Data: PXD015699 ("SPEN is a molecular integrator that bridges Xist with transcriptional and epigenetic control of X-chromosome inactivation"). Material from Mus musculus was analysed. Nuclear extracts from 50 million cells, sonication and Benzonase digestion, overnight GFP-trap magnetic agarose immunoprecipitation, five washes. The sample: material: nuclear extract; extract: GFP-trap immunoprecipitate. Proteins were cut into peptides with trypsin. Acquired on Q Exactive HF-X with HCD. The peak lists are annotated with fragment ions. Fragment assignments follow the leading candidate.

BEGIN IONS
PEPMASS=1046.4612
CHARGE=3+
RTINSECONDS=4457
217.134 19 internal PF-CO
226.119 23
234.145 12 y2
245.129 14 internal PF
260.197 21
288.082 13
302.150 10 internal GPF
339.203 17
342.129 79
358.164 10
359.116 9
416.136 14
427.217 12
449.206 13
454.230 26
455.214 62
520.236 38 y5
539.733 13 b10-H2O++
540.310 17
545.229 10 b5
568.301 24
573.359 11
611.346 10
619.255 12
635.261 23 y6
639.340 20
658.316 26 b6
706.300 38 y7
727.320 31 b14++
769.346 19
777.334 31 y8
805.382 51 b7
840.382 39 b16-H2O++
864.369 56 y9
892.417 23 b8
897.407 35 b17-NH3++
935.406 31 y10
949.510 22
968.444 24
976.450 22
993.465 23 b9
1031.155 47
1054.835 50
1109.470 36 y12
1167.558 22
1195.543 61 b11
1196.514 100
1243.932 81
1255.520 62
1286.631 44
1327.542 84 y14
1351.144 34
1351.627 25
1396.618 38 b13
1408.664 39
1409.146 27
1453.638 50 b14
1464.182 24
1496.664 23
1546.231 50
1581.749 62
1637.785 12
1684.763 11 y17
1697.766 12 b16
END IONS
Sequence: RGSDELFSTCVSNGPFIMSSSASAAN(+0.98)GNDSK - 99%
Mods: deamidation on N26 | Elemental formula: C128H201N37O51S2 | Monoisotopic mass: 3136.3714 Da | Cleavages seen: 18 of 30 | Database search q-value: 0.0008 | Species: Mus musculus | Measured neutral mass: 3136.362 Da